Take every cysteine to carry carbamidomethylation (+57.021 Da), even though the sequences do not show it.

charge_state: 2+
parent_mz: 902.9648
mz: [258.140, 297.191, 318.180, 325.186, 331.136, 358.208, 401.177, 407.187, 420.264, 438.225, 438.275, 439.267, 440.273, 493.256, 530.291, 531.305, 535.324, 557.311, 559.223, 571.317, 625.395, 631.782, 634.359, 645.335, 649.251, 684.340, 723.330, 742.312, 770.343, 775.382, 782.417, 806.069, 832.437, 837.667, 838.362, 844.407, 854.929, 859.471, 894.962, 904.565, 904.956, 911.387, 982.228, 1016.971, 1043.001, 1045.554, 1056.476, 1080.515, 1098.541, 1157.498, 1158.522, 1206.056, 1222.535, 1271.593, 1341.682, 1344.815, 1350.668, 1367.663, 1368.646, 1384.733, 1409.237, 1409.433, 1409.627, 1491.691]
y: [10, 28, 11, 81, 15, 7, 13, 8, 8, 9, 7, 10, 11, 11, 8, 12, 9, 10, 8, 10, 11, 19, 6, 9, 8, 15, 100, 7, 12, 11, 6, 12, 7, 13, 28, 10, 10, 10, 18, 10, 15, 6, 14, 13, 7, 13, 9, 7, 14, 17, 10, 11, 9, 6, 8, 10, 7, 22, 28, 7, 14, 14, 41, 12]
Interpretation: (+26.02)-QGLLPLTFADPSDYNK
P(correct): 0.40
Peaks accounted for: 723.330 y6+; 838.362 y7+; 1056.476 y9+; 1157.498 y10+; 1367.663 y12+; 684.340 y12++; 325.186 b3+; 438.275 b4+; 535.324 b5+; 407.187 y3-NH3+; 420.264 b4-H2O+; 297.191 a3+

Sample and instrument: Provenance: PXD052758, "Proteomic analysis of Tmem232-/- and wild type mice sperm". The sample was sourced from Mus musculus. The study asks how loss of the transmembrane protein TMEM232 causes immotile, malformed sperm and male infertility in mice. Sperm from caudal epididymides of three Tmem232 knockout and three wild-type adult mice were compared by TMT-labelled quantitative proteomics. The digestion used trypsin. Instrument for these spectra: timsTOF Pro. Note that fragments of known charge are reported as if singly charged.